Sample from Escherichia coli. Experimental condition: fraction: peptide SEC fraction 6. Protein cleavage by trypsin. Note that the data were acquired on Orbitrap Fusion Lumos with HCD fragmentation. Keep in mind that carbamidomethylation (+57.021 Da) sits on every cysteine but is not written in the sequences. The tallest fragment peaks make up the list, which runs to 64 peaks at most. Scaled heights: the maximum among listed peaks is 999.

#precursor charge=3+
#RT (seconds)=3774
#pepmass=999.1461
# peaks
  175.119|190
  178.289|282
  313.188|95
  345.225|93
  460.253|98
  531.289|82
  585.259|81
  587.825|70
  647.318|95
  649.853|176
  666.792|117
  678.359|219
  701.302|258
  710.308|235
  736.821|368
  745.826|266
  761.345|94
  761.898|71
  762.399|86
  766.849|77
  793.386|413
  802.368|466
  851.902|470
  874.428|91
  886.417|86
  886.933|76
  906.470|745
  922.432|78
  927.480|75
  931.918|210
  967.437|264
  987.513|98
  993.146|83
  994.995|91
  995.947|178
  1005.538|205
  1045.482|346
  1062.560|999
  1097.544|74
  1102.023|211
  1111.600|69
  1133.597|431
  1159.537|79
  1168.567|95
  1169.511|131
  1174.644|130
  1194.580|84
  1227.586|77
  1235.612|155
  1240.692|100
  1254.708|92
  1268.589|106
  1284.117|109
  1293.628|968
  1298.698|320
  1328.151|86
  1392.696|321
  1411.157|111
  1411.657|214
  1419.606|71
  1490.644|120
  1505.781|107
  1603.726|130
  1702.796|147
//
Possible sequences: {"APAM(ox)MAGHSLGEYSALVCAGVIDFADAVR": 0.50, "APAMM(ox)AGHSLGEYSALVCAGVIDFADAVR": 0.45}
Taxon: Escherichia coli | Measured neutral mass: 2994.416 Da
Labelled peaks (first sequence): y1 at 175.12, y3 at 345.23, y4 at 460.25, y5 at 531.29, b12 2+ at 585.26, y12 2+ at 647.32, b13 2+ at 666.79, y6 at 678.36, b14-H2O 2+ at 701.30, b14 2+ at 710.31, b15-H2O 2+ at 736.82, b15 2+ at 745.83, y7 at 793.39, b16 2+ at 802.37, b17 2+ at 851.90, y8 at 906.47, b18 2+ at 931.92, b19 2+ at 967.44, prec-H2O 3+ at 993.15, b20 2+ at 995.95, y9 at 1005.54, b21 2+ at 1045.48, y10 at 1062.56, b22 2+ at 1102.02, y11 at 1133.60, b23 2+ at 1159.54, b12 at 1169.51, b25 2+ at 1268.59, y12 at 1293.63, y13 at 1392.70, b28 2+ at 1411.16, b28 2+ M+1 at 1411.66, b14 at 1419.61, b15 at 1490.64, y14 at 1505.78, b16 at 1603.73, b17 at 1702.80